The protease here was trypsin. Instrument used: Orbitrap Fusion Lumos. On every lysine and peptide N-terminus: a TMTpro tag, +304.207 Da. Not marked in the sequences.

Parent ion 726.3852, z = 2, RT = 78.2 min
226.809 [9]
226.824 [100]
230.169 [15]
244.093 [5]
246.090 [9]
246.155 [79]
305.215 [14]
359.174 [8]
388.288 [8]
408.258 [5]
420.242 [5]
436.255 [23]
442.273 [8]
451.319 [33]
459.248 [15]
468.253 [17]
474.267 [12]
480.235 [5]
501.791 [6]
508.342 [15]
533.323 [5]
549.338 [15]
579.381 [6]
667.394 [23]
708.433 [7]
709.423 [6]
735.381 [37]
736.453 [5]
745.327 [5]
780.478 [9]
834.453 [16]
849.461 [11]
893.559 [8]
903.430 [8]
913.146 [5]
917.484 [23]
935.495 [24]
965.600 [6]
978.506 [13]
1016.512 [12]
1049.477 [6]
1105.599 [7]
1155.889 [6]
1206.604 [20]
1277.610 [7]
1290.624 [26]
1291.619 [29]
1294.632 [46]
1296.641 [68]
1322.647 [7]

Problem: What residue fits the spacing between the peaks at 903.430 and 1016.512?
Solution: Subtraction gives 113.082, which matches the residue mass of leucine or isoleucine (L/I) (113.084).

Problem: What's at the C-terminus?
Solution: Arginine (R).

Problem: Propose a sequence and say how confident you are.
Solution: MLWNELDAR [99%]

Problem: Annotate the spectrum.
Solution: y2 at 246.155 | b1 at 436.255 | b7 at 1206.604 | b2 at 549.338 | intact tag at 305.215 | b5 at 978.506 | y4 at 474.267 | y8 at 1016.512 | b4 at 849.461 | y7 at 903.430 | y6++ at 359.174 | a1 at 408.258

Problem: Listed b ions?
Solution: b1, b2, b4, b5 and b7.

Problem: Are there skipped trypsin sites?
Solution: Count: 0.

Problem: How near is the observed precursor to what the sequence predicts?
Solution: The mass error is -0.3 ppm, as the calculated m/z is 726.3854.